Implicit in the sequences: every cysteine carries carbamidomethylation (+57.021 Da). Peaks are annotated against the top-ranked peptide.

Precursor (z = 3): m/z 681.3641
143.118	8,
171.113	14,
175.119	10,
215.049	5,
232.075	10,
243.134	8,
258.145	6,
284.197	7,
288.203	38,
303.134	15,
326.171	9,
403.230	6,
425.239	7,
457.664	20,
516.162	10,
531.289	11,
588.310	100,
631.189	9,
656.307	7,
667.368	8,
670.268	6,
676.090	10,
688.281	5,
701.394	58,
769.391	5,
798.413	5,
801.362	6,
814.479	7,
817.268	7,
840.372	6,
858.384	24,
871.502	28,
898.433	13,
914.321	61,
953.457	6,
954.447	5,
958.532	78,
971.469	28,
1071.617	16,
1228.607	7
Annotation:
| m/z | ion |
|---|---|
| 175.119 | y1 |
| 288.203 | y2 |
| 403.230 | y3 |
| 531.289 | y4 |
| 588.310 | y5 |
| 701.394 | y6 |
| 814.479 | y7 |
| 871.502 | y8 |
| 958.532 | y9 |
| 1071.617 | y10 |
| 171.113 | b2 |
| 284.197 | b3 |
| 858.384 | b8 |
| 971.469 | b9 |
| 1228.607 | b12 |
| 840.372 | b8-H2O |
| 953.457 | b9-H2O |
| 954.447 | b9-NH3 |
| 143.118 | a2 |
| 243.134 | int. IE |
| 258.145 | int. LSG |
Interpretation: VAIETNDN[Deamidated]LLSGLLGQDLR
Certainty: low
Lower-ranked matches: VAIETN[Deamidated]DNLLSGLLGQDLR (low)
Species: Synechocystis sp. | Measured neutral mass: 2041.070 Da

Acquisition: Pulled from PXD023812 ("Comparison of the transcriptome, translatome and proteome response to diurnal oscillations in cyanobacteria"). Sample organism: Synechocystis sp. PCC 6803 substr. GT-I. Conditions of this sample: strain: PCC 6803 substrain GT-I; material: cells; medium: BG-11; setting: turbidostat photobioreactor, artificial day-night light regime, 7% CO2. Protein digestion was performed with trypsin. How were the spectra acquired? On Q Exactive HF, using HCD.